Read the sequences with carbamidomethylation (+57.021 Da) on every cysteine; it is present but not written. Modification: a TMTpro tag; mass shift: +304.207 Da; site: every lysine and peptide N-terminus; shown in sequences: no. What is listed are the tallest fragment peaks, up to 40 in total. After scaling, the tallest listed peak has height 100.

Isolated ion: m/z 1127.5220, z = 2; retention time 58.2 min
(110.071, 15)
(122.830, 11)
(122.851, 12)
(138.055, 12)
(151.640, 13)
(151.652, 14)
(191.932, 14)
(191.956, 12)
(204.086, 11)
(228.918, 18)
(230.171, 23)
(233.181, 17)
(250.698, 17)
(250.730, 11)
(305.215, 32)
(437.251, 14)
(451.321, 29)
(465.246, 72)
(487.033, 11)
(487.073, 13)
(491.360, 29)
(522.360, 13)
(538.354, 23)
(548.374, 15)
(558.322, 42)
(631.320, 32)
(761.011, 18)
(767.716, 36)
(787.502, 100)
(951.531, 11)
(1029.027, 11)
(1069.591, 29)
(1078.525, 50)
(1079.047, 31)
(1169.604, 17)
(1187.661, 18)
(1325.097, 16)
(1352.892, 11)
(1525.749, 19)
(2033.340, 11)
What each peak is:
  305.22 cleaved tag
  437.25 a_1
  451.32 y_1
  465.25 b_1
  538.35 y_2
  631.32 b_3-H3PO4
  1169.60 y_9
  1525.75 y_12
Leading candidate: CPS(+79.97)PMQTGAATDDSK
Confidence: 0.85
Chemical formula: C77[13C]14H151N20[15N]4O35PS2 | Calculated mass: 2253.0304 Da | Precursor error: -0.4 ppm | Protein: ELAV-like protein 4 (Elavl4, Q61701) | Residues: 36-50 | Protein's organism: Mus musculus | Observed mass: 2253.029 Da | Peptide ends: one end was not made by the enzyme

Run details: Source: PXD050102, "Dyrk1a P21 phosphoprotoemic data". The material is from Mus musculus. Sample details: material: whole brain; time: postnatal day 21; extract: phosphopeptide immunoaffinity enrichment. Digestion protease: trypsin. Run on Orbitrap Fusion, fragmented with HCD.